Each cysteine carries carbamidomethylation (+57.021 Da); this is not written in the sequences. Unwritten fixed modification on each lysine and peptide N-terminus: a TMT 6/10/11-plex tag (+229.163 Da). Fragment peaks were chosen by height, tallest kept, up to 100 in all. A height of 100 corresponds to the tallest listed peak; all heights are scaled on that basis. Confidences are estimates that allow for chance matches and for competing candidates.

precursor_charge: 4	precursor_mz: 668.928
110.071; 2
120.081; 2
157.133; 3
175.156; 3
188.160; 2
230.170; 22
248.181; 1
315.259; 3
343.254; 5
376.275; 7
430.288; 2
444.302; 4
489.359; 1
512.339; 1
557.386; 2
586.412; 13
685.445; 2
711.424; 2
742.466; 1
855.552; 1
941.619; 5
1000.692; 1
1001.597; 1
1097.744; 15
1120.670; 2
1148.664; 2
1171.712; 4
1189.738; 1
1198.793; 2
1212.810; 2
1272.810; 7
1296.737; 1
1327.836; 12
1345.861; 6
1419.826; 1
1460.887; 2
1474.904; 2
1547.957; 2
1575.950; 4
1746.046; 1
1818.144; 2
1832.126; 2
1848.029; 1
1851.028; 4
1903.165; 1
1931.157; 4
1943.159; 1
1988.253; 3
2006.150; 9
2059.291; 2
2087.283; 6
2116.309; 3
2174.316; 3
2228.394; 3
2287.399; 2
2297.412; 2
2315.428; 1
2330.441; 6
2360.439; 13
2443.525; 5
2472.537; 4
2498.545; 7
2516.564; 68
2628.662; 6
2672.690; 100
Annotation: 376.275 -> y1+, 489.359 -> y2+, 586.412 -> y3+, 1000.692 -> y5+, 1097.744 -> y6+, 1198.793 -> y7+, 1345.861 -> y8+, 1460.887 -> y9+, 1818.144 -> y10+, 1988.253 -> y12+, 2116.309 -> y13+, 2330.441 -> y15+, 343.254 -> b1+, 444.302 -> b2+, 557.386 -> b3+, 685.445 -> b4+, 742.466 -> b5+, 855.552 -> b6+, 1212.810 -> b7+, 1327.836 -> b8+, 1474.904 -> b9+, 1575.950 -> b10+, 2087.283 -> b13+, 2297.412 -> b15+, 315.259 -> a1+, 1547.957 -> a10+, 2059.291 -> a13+, 2672.690 -> precursor+, 512.339 -> internal-PGK, 120.081 -> F immonium, 230.170 -> whole tag
Putative peptide: LTIQGLKDFTPGKPLK
Reliability: 0.99
Modified residues: only the fixed ones
Explained intensity: 58%
Organism: Homo sapiens
Measured neutral mass: 2671.683 Da
Order taken from the database: G12-K13

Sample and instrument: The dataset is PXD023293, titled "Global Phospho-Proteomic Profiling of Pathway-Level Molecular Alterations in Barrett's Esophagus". The biological material was derived from Homo sapiens. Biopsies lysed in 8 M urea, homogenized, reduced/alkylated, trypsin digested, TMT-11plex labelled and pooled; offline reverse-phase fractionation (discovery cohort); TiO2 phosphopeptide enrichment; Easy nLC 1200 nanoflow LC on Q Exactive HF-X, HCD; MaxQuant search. Sample details: material: esophageal biopsy; multiplexed: Barrett's esophagus, paired adjacent normal and non-Barrett's control biopsies. enzyme=trypsin. Acquisition was done on Q Exactive HF-X. These are deconvoluted peaks, so an ion of higher charge, the precursor included, can appear at its 1+ m/z.